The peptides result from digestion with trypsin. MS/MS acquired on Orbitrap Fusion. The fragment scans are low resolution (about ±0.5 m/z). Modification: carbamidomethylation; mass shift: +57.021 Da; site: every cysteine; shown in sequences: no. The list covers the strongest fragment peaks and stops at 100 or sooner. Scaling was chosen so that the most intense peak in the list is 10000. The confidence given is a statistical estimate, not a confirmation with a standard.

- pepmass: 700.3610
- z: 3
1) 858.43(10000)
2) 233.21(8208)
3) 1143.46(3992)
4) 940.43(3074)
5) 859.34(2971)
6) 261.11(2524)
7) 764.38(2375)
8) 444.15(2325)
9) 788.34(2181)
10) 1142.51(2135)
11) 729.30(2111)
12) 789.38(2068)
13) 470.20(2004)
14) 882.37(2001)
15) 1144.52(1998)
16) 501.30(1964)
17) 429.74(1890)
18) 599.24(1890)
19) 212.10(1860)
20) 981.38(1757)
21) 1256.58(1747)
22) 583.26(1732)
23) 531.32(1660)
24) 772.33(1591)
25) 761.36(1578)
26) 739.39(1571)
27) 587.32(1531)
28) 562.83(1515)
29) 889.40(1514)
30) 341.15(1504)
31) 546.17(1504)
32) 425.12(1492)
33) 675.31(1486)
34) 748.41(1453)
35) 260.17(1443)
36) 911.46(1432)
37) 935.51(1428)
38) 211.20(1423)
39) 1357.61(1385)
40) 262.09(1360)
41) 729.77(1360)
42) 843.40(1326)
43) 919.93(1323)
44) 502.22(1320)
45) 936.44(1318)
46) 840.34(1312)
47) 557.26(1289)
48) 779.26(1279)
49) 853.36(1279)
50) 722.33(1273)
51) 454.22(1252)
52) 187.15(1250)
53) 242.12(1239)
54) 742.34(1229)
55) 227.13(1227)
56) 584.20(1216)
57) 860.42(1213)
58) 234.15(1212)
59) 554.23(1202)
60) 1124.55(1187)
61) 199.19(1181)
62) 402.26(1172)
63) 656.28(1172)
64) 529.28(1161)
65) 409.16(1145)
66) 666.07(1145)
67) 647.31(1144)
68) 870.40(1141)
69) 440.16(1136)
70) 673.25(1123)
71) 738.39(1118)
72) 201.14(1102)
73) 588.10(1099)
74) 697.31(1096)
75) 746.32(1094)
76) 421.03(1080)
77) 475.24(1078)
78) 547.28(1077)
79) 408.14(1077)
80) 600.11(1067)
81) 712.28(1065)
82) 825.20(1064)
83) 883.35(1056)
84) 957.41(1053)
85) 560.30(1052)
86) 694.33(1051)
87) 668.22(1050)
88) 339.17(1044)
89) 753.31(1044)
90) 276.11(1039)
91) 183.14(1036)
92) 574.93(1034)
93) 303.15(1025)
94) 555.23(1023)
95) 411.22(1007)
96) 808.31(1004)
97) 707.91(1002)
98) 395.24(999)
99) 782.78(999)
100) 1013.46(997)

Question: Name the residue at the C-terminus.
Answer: Residue: lysine (K).

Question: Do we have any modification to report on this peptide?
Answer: No modification to report.

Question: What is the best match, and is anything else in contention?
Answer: {"LFSSGLHTLGEVPNEEELK": "99%"}

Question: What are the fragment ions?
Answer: a2 at 233.21; y2-H2O at 242.12; y2 at 260.17; b2 at 261.11; b6-H2O at 587.32; y5 at 647.31; b7 at 742.34; y6 at 761.36; y7-H2O at 840.34; b8 at 843.40; y7 at 858.43; y7 iso1 at 859.34; y17(2+) at 919.93; y8-NH3 at 940.43; y8 at 957.41; b10 at 1013.46; b11-H2O at 1124.55; b11 at 1142.51; y10 at 1143.46; y10 iso1 at 1144.52; y11 at 1256.58; y12 at 1357.61